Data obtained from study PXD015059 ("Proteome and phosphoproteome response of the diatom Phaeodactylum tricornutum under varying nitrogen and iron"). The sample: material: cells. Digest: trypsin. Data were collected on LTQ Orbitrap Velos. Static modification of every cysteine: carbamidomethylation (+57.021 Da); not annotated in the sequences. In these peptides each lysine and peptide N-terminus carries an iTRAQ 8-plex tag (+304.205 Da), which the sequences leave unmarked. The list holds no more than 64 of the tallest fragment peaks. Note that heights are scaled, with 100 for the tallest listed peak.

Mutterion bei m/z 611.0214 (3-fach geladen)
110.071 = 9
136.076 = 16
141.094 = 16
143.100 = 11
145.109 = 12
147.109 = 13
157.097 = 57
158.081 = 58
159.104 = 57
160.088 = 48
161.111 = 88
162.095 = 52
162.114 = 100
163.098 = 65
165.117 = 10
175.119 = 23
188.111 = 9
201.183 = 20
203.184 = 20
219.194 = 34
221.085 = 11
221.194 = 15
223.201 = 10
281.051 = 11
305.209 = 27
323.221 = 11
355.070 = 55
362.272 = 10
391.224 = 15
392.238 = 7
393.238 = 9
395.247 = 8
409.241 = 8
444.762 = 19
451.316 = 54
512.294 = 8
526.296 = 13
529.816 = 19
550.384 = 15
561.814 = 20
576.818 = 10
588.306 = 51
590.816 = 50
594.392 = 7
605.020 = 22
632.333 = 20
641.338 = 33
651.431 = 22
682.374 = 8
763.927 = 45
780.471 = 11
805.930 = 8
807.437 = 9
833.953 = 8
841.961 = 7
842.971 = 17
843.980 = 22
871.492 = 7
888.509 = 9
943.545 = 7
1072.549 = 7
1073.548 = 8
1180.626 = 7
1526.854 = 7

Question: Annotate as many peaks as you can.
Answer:
y1 +K 451.316
y2 +V 550.384
y3 +T 651.431
y4 +E 780.471
y5 +Y 943.545
b4++ 409.241
b5 +A 888.509
b5++ 444.762
b6++ +Y 526.296
b7 +E 1180.626
b7++ 590.816
b8++ +T 641.338
b5-NH3 871.492
b8-H2O++ 632.333
prec-H2O+++ 605.020
immonium Y 136.076
tag ion 305.209

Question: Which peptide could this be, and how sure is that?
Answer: ERQVAYETVK [98%]

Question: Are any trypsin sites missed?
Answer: Count: 1. Location: after R2.

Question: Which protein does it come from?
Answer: Uncharacterized protein (PTTT1_LOCUS11834, A0A8J9S571), residues 20 to 29.

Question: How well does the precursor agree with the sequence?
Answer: We calculate m/z 611.0226, so the error is -2.0 ppm.

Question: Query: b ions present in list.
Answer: b4, b5, b6, b7 and b8.